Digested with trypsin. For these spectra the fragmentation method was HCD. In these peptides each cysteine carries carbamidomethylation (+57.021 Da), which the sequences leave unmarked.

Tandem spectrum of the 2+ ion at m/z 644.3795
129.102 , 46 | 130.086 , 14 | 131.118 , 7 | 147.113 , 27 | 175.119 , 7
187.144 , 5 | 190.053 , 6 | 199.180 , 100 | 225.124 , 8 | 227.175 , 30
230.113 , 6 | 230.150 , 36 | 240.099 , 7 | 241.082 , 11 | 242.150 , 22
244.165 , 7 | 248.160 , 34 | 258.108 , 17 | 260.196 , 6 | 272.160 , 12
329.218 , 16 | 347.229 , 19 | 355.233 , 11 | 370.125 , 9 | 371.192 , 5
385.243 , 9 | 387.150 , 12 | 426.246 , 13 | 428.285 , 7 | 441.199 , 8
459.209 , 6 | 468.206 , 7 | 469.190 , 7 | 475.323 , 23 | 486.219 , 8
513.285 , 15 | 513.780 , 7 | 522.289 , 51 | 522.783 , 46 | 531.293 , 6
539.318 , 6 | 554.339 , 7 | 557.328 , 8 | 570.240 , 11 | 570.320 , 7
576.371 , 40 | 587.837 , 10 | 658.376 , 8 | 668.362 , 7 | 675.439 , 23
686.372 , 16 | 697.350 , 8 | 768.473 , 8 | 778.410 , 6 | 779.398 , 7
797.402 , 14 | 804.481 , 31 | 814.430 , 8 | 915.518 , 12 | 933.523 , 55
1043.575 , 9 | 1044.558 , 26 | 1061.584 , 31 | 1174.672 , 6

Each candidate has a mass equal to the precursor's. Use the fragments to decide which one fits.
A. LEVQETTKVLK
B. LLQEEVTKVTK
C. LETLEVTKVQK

The peptide is LLQEEVTKVTK (B).

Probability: 0.99
Labelled peaks:
147.113 y1
248.160 y2
347.229 y3
475.323 y4
576.371 y5
675.439 y6
804.481 y7
933.523 y8
1061.584 y9
531.293 y9++
1174.672 y10
587.837 y10++
227.175 b2
355.233 b3
129.102 y1-H2O
130.086 y1-NH3
230.150 y2-H2O
329.218 y3-H2O
915.518 y8-H2O
1043.575 y9-H2O
1044.558 y9-NH3
522.289 y9-H2O++
522.783 y9-NH3++
199.180 a2
230.113 internal QE-CO
240.099 internal QE-H2O
242.150 internal LQ
258.108 internal QE
371.192 internal LQE
387.150 internal QEE
428.285 internal VTKV
459.209 internal EEVT
486.219 internal QEEV